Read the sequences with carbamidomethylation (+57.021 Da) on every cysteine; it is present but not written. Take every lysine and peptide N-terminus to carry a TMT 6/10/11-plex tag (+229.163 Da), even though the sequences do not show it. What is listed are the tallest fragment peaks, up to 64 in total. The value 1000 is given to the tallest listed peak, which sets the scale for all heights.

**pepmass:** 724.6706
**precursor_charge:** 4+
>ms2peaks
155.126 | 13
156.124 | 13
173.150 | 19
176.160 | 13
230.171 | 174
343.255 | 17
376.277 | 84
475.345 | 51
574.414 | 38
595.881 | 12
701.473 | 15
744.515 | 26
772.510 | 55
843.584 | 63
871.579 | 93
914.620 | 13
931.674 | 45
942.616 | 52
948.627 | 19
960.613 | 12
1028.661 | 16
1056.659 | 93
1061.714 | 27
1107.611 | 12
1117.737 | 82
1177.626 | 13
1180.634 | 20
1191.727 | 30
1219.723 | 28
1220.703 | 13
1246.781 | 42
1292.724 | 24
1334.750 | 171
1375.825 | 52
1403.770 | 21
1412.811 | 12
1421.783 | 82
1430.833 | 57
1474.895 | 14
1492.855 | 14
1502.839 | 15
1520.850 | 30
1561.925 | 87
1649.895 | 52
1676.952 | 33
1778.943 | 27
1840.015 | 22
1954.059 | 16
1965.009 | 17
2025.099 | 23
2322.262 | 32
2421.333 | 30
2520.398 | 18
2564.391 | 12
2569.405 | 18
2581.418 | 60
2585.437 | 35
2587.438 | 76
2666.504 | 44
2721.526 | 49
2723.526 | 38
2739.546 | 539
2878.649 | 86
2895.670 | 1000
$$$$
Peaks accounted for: 230.17: tag ion; 376.28: y1; 475.35: y2; 574.41: y3; 701.47: b3; 744.52: a4; 772.51: b4; 843.58: a5; 871.58: b5; 914.62: a6; 931.67: y4; 942.62: b6; 1028.66: a7; 1056.66: b7; 1117.74: y6; 1191.73: a8; 1219.72: b8; 1246.78: y7; 1334.75: b9; 1375.83: y8; 1403.77: b10-H2O; 1421.78: b10; 1474.90: y9; 1492.86: a11; 1502.84: b11-H2O; 1520.85: b11; 1561.93: y10; 1649.90: b12; 1676.95: y11; 1778.94: b13; 1840.02: y12; 1954.06: y13; 1965.01: b15; 2025.10: y14; 2322.26: b16; 2421.33: b17; 2520.40: b18; 2895.67: p
Sequence: GGKAVANYDSVEEGEKVVK
Chance of being right: 99%
Other possibilities: none
Modified residues: only the fixed ones; Formula: C117[13C]16H219N27[15N]4O39; Share of listed intensity explained: 69%; Order not fixed by the main ion series: G1-K3, G14-E15

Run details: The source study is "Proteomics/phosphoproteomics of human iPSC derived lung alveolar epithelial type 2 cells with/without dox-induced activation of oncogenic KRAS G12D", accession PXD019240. The sample derives from Homo sapiens. Conditions of this sample: strain: iPSC line with NKX2-1 GFP and SFTPC tdTomato reporters; material: iPSC-derived alveolar epithelial type 2 cells; genotype: doxycycline-inducible KRAS G12D in AAVS1; extract: whole proteome; tmt mix: doxycycline vs vehicle. Digestion: trypsin. Measurements were performed with Q Exactive HF-X as the instrument. Fragment peaks have been charge-reduced to 1+ wherever their charge could be determined.